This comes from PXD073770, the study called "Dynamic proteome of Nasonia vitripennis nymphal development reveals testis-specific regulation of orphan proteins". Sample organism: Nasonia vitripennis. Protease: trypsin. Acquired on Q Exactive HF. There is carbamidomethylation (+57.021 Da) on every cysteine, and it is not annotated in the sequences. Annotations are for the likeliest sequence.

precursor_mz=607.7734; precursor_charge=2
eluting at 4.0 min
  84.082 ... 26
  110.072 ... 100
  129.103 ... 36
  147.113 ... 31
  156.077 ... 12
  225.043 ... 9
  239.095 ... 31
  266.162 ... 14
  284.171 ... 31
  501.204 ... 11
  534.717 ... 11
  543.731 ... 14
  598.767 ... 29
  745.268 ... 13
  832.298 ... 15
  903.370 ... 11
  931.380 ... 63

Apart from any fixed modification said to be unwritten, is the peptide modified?
None to report.

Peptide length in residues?
10 residues in total.

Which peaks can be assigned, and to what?
147.11 → y(1)
284.17 → y(2)
501.20 → b(4)
745.27 → b(6)
832.30 → b(7)
931.38 → b(8)
534.72 → b(9)^2+
129.10 → y(1)-H2O
266.16 → y(2)-H2O
598.77 → precursor-H2O^2+
84.08 → imm(K-NH3)
110.07 → imm(H)

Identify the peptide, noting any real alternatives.
RNDDEDSVHK [near certain]

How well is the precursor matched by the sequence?
The calculated value is m/z 607.7734, and the resulting error is -0.1 ppm.

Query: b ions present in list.
b4, b6, b7, b8 and b9.